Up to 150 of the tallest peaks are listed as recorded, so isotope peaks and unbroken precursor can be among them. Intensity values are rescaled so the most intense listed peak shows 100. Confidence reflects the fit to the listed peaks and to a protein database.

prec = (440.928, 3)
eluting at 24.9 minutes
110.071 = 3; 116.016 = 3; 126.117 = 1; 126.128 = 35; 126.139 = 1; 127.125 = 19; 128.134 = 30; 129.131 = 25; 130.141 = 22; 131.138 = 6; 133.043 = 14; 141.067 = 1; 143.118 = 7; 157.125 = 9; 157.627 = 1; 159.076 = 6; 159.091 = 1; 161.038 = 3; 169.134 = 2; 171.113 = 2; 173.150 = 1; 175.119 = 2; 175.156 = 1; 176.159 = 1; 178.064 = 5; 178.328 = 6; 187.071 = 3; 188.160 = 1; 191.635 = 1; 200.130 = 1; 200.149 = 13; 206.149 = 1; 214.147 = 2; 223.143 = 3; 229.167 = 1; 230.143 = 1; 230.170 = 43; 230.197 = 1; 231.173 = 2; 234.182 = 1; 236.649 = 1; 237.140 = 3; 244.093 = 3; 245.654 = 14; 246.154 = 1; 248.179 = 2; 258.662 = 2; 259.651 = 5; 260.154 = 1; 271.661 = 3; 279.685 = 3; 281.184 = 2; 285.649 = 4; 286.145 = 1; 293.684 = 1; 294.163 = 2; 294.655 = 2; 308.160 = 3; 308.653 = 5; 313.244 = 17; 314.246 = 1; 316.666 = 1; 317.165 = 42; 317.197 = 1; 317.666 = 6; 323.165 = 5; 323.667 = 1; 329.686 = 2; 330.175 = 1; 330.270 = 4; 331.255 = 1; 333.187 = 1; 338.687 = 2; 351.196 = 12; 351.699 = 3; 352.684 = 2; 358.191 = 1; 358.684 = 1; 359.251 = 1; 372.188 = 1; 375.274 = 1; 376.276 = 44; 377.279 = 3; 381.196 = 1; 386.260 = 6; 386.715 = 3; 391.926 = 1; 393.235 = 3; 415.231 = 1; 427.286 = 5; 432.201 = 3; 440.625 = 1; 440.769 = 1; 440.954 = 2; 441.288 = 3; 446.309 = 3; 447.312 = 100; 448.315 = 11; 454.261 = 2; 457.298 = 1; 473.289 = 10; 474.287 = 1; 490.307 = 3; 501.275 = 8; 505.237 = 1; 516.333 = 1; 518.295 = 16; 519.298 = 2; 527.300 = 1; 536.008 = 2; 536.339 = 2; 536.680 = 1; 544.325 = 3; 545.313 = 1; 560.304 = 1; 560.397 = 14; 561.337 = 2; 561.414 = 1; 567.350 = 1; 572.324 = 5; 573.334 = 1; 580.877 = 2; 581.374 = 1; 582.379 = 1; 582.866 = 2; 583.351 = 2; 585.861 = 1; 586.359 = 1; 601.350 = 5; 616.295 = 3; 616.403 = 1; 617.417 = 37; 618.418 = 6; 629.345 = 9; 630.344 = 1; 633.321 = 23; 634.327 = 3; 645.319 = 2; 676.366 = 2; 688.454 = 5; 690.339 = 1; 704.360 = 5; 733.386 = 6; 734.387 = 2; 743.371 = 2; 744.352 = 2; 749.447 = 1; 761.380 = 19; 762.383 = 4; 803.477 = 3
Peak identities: reporter at 126.117, reporter at 126.128, reporter at 127.125, reporter at 128.134, reporter at 129.131, reporter at 130.141, reporter at 131.138, a1 at 133.043, int GL-CO at 143.118, int DA-CO at 159.076, int GL at 171.113, int DA at 187.071, intact tag at 230.170, intact tag isotope at 231.173, int DAG at 244.093, b2++ at 259.651, b2++ isotope at 260.154, b3-H2O++ at 308.160, b3-NH3++ at 308.653, b3++ at 317.165, b3++ isotope at 317.666, b4++ at 352.684, y1-NH3 at 359.251, b5-H2O++ at 372.188, y1 at 376.276, y1 isotope at 377.279, b5++ at 381.196, y6-H2O++ at 393.235, y2 at 447.312, y2 isotope at 448.315, int K(tmt)D at 473.289, b2 at 518.295, b2 isotope at 519.298, int K(tmt)DA at 544.325, y3 at 560.397, y7++ at 580.877, y7++ isotope at 581.374, int K(tmt)DAG at 601.350, b3-NH3 at 616.295, y4 at 617.417, y4 isotope at 618.418, b3 at 633.321, b3 isotope at 634.327, a4 at 676.366, y5 at 688.454, b4 at 704.360, a5 at 733.386, a5 isotope at 734.387, b5-H2O at 743.371, b5-NH3 at 744.352, b5 at 761.380, b5 isotope at 762.383, y6 at 803.477
Peptide candidates:
1) C(cam)K(tmt)DAGLAK(tmt) (very high)
PTMs: carbamidomethylation on C1, a TMT 6/10/11-plex tag on K2 and a TMT 6/10/11-plex tag on K8
Formula: C51[13C]8H103N13[15N]2O16S
Calculated mass: 1319.7637 Da
Intensity explained: 71%
Backbone bonds with an ion: 7 of 7
Neutral mass: 1319.762 Da
Order taken from the database: none

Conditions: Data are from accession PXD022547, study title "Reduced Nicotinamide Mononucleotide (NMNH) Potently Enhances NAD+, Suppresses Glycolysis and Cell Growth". The sample is from Homo sapiens. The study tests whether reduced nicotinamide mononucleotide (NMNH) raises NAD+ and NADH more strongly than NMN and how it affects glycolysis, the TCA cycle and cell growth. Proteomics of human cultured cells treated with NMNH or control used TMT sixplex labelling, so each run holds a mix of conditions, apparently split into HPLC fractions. Recorded for this sample: material: cultured cells. Protein digestion was performed with trypsin. MS/MS on Orbitrap Fusion Lumos, fragmentation by HCD.